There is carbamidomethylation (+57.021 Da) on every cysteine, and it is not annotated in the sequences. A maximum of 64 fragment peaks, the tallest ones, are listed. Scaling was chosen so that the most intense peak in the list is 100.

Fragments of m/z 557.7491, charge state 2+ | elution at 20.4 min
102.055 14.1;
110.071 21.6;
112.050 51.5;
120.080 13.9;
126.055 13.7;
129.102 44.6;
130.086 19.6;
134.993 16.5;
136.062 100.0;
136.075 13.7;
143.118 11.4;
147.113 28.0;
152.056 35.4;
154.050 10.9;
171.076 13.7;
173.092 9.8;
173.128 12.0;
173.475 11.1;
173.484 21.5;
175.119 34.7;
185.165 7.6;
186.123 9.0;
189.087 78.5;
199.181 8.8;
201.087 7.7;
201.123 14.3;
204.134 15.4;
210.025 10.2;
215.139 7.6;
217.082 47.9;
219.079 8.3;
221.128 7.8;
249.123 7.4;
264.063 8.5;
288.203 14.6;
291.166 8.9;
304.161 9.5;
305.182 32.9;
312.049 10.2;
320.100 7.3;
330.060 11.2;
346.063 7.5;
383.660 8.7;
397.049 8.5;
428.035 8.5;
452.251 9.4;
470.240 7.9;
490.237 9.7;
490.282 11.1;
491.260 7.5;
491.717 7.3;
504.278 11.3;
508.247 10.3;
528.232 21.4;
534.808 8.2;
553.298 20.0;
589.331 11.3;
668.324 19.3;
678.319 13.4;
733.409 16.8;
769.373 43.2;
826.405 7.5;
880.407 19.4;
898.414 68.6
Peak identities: 147.113 is y1 +K, 204.134 is y2 +G, 305.182 is y3 +T, 452.251 is y4 +F, 553.298 is y5 +T, 668.324 is y6 +D, 769.373 is y7 +T, 898.414 is y8 +E, 217.082 is b2 +SE, 129.102 is y1-H2O, 130.086 is y1-NH3, 186.123 is y2-H2O, 880.407 is y8-H2O, 189.087 is a2, 102.055 is imm E, 120.080 is imm F
Rank 1: SEETDTFTGK (firm)
Mods: none
Chemical formula: C46H71N11O21
Monoisotopic mass: 1113.4826 Da
Explained intensity: 41%
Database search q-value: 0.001
Observed mass: 1113.484 Da

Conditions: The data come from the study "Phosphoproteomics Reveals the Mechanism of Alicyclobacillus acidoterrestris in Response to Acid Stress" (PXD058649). Species of origin: Alicyclobacillus acidoterrestris. Experimental condition: material: cells; medium: AAM medium. For digestion, trypsin was used. These are HCD spectra acquired on Q Exactive HF.